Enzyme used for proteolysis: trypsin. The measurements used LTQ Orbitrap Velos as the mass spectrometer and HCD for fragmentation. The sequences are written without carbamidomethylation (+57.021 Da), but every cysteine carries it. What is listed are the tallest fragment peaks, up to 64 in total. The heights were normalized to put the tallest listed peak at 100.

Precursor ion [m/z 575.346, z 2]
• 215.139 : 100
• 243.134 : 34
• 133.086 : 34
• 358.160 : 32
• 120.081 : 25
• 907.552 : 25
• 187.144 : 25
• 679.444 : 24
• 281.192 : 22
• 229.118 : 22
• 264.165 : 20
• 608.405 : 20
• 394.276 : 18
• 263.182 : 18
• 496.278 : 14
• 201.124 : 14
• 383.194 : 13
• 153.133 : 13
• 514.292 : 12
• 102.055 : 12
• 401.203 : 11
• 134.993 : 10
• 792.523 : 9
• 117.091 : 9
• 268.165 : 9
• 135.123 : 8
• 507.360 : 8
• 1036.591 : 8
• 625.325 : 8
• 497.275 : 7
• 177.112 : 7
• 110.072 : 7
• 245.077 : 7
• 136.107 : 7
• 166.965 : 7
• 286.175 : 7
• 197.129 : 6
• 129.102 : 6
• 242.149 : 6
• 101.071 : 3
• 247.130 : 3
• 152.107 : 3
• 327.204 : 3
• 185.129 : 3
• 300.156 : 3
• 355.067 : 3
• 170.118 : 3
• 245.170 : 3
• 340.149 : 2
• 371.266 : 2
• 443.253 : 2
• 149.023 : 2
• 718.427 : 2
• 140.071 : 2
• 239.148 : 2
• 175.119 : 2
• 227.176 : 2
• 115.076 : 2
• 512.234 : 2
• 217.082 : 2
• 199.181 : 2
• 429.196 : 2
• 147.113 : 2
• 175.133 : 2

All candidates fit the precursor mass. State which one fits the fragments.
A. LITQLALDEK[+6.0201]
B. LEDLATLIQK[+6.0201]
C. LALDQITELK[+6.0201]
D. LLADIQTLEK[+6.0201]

Option B, LEDLATLIQK[+6.0201].

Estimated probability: 0.99
Interpreted peaks: y1 (153.133) | y2 (281.192) | y3 (394.276) | y4 (507.360) | y5 (608.405) | y6 (679.444) | y7 (792.523) | y8 (907.552) | y9 (1036.591) | b2 (243.134) | b3 (358.160) | y1-H2O (135.123) | y1-NH3 (136.107) | y2-H2O (263.182) | y2-NH3 (264.165) | b3-H2O (340.149) | b6-H2O (625.325) | a2 (215.139) | internal LA (185.129) | internal LI-CO (199.181) | internal DL-CO (201.124) | internal ED-CO (217.082) | internal LI (227.176) | internal DL (229.118) | internal IQ (242.149) | internal ED (245.077) | internal LAT-H2O (268.165) | internal LAT (286.175) | internal DLA (300.156) | internal DLAT (401.203) | internal EDLA (429.196) | immonium Q (101.071) | immonium E (102.055)